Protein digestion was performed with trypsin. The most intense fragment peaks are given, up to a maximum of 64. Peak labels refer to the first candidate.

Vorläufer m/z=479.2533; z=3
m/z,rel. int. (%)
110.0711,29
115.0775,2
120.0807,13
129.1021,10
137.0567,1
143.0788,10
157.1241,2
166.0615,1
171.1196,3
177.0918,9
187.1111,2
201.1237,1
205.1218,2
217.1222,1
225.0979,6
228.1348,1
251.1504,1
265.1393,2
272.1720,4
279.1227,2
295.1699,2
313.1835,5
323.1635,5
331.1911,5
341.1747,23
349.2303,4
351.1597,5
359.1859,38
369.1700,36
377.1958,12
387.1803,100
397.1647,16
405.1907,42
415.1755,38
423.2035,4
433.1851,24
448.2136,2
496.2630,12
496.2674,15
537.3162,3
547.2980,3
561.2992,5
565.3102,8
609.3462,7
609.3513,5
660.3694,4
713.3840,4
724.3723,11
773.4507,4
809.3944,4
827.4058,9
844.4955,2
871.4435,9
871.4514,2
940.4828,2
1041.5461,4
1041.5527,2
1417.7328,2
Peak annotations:
272.1720: y2 +PR
496.2630: y4 +HS
609.3462: y5 +I
724.3723: y6 +D
871.4435: y7 +F
1041.5461: y9 +GL
225.0979: b2 +HS
565.3102: b6
827.4058: b8 +FD
940.4828: b9 +I
377.1958: b4-H2O
547.2980: b6-H2O
809.3944: b8-H2O
537.3162: a6
228.1348: internal GLG
110.0711: H immonium
120.0807: F immonium
Top candidate: HSGLGLFDIHSPR
Reliability: 99%
Formula: C64H98N20O18 | Error: +0.9 ppm | Backbone bonds with an ion: 7 of 12 | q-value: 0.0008 | Observed mass: 1434.738 Da | Order not fixed by the main ion series: H1-S2, G3-L4, G5-L6, H10-S11, P12-R13